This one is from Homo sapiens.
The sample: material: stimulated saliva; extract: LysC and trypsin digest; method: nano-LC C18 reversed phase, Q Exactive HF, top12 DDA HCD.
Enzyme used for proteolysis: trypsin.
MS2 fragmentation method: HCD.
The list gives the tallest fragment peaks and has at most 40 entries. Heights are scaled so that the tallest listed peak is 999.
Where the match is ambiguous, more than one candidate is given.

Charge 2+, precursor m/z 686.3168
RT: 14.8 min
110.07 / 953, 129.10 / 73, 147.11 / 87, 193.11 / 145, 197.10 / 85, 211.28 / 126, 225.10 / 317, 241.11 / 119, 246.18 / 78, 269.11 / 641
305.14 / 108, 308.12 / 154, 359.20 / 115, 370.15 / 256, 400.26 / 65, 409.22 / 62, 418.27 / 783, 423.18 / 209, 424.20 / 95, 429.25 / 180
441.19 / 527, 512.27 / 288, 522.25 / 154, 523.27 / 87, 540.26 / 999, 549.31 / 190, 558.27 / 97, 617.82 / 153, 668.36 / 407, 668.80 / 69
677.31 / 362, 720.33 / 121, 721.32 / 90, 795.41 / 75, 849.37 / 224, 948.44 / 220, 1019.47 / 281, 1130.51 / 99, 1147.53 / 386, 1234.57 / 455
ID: HSQAVQ(+0.98)GQSEGSR (prob. 0.90) / HSQAVQGQ(+0.98)SEGSR (prob. 0.10)
Theoretical neutral mass: 1370.6175 Da | Intensity explained: 37% | Protein match: Filaggrin (FLG, P20930) | Taxon: Homo sapiens
Peak labels (first sequence): 110.07 is imm. H | 197.10 is a2 | 225.10 is b2 | 424.20 is b4 | 523.27 is b5 | 677.31 is parent-18^2 | 720.33 is y7 | 849.37 is y8 | 948.44 is y9 | 1019.47 is y10 | 1130.51 is y11-17 | 1147.53 is y11 | 1234.57 is y12